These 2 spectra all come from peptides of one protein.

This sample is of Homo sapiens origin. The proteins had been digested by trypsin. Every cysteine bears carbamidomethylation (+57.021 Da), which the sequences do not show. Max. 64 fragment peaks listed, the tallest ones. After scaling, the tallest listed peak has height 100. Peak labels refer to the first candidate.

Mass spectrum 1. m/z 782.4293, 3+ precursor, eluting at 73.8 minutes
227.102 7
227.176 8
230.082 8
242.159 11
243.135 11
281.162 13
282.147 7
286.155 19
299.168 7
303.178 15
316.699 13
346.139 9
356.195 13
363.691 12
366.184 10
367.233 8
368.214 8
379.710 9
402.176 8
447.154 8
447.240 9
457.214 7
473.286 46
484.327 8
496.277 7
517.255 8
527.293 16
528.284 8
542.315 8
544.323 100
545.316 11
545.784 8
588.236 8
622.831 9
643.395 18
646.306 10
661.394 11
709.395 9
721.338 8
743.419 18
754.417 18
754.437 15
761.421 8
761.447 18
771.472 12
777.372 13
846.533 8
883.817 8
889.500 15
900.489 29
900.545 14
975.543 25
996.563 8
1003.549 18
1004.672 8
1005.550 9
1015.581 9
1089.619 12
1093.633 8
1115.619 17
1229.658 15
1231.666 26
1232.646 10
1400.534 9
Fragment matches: 303.178 y2+ +QR, 473.286 y4+ +GI, 544.323 y5+ +A, 643.395 y6+ +V, 900.489 y8+ +EQ, 1229.658 y11+ +DTL, 227.176 b2+ +LL, 761.421 b6+, 889.500 b7+ +Q, 1003.549 b8+ +N, 1231.666 b10+ +ID, 286.155 y2-NH3+, 527.293 y5-NH3+, 754.417 y7-NH3+, 996.563 y9-NH3+, 743.419 b6-H2O+, 975.543 a8+, 243.135 internal-LE, 356.195 internal-QNI
Proposed sequence: LLRNYTQNIDTLEQVAGIQR
Match probability: 0.99
Next best: none close

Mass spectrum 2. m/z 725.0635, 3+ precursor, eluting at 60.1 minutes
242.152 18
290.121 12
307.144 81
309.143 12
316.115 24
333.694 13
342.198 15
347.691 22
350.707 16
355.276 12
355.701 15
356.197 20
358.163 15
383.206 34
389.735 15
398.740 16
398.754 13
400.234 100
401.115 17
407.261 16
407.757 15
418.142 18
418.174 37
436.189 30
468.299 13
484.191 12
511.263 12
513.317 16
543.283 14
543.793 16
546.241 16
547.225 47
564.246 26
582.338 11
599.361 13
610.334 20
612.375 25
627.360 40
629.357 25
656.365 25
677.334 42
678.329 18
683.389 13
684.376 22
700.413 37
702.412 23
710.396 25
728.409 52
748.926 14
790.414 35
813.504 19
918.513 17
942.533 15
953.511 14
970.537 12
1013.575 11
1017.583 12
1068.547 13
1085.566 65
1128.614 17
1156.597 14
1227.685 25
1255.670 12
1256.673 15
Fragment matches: 307.144 y2+ +CK, 436.189 y3+ +E, 564.246 y4+ +Q, 677.334 y5+ +L, 790.414 y6+ +L, 918.513 y7+ +K, 1017.583 y8+ +V, 400.234 b3+ +RKD, 513.317 b4+ +I, 627.360 b5+ +N, 728.409 b6+ +T, 970.537 b8+ +IE, 1085.566 b9+ +D, 543.283 b9++, 1156.597 b10+ +A, 1255.670 b11+ +V, 748.926 b13++ +KL, 290.121 y2-NH3+, 418.174 y3-H2O+, 546.241 y4-H2O+, 547.225 y4-NH3+, 383.206 b3-NH3+, 610.334 b5-NH3+, 710.396 b6-H2O+, 355.701 b6-H2O++, 356.197 b6-NH3++, 953.511 b8-NH3+, 1068.547 b9-NH3+, 683.389 b12-H2O++, 700.413 a6+, 1128.614 a10+, 242.152 internal-LQ, 316.115 internal-EDA, 358.163 internal-IED, 418.142 internal-QEC, 1256.673 b11+ 13C
Proposed sequence: RKDINTIEDAVKLLQECK
Match probability: 0.99
Next best: none close

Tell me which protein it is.
NAD-dependent protein deacetylase sirtuin-1 (SIRT1, Q96EB6).

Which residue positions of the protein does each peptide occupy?
RKDINTIEDAVKLLQECK (237-254), LLRNYTQNIDTLEQVAGIQR (339-358).

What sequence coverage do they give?
5%, that is 38 of 747 residues.